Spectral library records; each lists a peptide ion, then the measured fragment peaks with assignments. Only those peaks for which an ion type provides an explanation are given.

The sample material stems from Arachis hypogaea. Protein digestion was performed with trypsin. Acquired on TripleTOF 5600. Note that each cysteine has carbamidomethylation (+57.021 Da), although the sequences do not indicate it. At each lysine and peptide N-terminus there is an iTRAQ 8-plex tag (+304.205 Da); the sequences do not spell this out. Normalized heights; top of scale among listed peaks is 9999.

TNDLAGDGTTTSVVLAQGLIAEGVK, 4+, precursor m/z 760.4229
185.129 : 724 = internal LA
201.088 : 724 = internal AE
299.172 : 992 = internal QGL
305.210 : 1448 = intact tag
406.260 : 989 = b1
451.316 : 9999 = y1
550.381 : 1867 = y2
607.412 : 6777 = y3
617.315 : 1415 = b3-H2O
635.326 : 7206 = b3
736.461 : 2810 = y4
748.421 : 3762 = b4
807.484 : 6606 = y5
819.459 : 3232 = b5
920.576 : 2062 = y6
991.493 : 2253 = b7
1090.673 : 1143 = y8
1131.574 : 842 = b9-H2O
1149.561 : 1023 = b9
1232.601 : 2097 = b10-H2O
1250.623 : 804 = b10
1420.671 : 2225 = b12-H2O
1519.754 : 1562 = b13-H2O
Match probability: 99%

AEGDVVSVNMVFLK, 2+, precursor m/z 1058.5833
376.242 : 9999 = b1
451.314 : 8144 = y1
564.396 : 3586 = y2
711.461 : 4501 = y3
776.403 : 5682 = b5
941.573 : 2392 = y5
944.481 : 2919 = b7-H2O
962.502 : 5667 = b7
1241.704 : 3567 = y8
1306.649 : 4737 = b10
1405.726 : 2106 = b11
1439.848 : 2686 = y10
Match probability: 99%

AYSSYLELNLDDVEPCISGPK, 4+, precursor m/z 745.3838
136.075 : 6498 = Imm-Y
344.142 : 1889 = internal LDD
376.242 : 3598 = b1
451.318 : 5097 = y1
539.313 : 2457 = b2
548.368 : 9999 = y2
605.398 : 3581 = y3
626.341 : 1936 = b3
695.354 : 2268 = b4-H2O
805.492 : 2986 = y5
858.414 : 1899 = b5-H2O
876.427 : 5600 = b5
989.537 : 2079 = b6
1062.585 : 4999 = y7
1118.575 : 4191 = b7
1231.650 : 2751 = b8
1345.675 : 2234 = b9
Match probability: 99%

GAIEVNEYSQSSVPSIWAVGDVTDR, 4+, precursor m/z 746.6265
136.078 : 4692 = Imm-Y
159.093 : 8465 = Imm-W
175.119 : 5784 = y1
433.266 : 4369 = b2
546.357 : 4707 = b3
662.314 : 7244 = y6
675.406 : 5953 = b4
761.381 : 5630 = y7
774.471 : 4664 = b5
832.432 : 6400 = y8
888.497 : 4379 = b6
1017.549 : 9999 = b7
1018.505 : 5067 = y9
1113.549 : 2322 = y10-H2O
1315.680 : 2338 = y12
Match probability: 99%

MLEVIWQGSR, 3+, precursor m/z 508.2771
159.093 : 7865 = Imm-W
175.119 : 2614 = y1
302.147 : 3044 = y3-NH3
305.211 : 4757 = intact tag
408.255 : 3451 = a1
430.211 : 1736 = y4-NH3
447.230 : 5076 = y4
521.338 : 3908 = a2
549.331 : 6964 = b2
633.298 : 4799 = y5
650.387 : 3000 = a3
678.378 : 9999 = b3
845.467 : 1722 = y7
890.530 : 1829 = b5
956.502 : 1714 = y8-H2O
974.491 : 879 = y8
Match probability: 98%